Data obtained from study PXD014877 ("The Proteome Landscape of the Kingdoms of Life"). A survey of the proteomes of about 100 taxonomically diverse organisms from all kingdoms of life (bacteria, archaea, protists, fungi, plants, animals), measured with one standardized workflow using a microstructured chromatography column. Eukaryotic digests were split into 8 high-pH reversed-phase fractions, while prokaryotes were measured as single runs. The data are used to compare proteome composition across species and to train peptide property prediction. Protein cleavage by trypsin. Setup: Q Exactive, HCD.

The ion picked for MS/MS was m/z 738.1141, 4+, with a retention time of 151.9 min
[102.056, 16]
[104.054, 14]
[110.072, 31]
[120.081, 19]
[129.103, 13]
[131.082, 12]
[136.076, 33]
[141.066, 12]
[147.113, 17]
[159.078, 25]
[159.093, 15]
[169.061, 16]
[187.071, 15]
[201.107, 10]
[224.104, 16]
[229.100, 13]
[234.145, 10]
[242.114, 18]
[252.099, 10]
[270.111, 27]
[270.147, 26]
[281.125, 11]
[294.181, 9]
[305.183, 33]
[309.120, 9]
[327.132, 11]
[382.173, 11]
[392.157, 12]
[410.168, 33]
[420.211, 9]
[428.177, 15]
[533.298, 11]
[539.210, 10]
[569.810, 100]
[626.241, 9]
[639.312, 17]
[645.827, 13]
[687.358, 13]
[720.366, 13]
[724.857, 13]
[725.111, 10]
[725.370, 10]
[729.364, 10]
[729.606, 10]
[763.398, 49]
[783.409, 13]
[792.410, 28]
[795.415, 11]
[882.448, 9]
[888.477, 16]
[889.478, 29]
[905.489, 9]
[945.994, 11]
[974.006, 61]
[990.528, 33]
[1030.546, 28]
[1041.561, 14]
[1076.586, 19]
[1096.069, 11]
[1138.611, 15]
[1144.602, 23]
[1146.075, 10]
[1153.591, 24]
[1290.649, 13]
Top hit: EGTGTESPMIGDK[Carbamidomethyl]VTVHYTGWLLDGTK
ID confidence: likely, 70%
Measured neutral mass: 2948.427 Da
Labelled peaks:
ion	m/z
a1	102.056
imm(M)	104.054
imm(H)	110.072
y1-H2O	129.103
imm(Y)	136.076
y1	147.113
a2	159.078
imm(W)	159.093
b2-H2O	169.061
b2	187.071
int. PM-CO	201.107
int. PM	229.100
b3-H2O	270.111
y3	305.183
b4-H2O	327.132
y4	420.211
b5-H2O	428.177
y5	533.298
y11++	645.827
y18+++	687.358
y20+++	763.398
y21+++	792.410
y14++	795.415
y8	889.478
y17++	974.006
y9	990.528
y18++	1030.546
y19++	1096.069
y20++	1144.602
y10	1153.591
y11	1290.649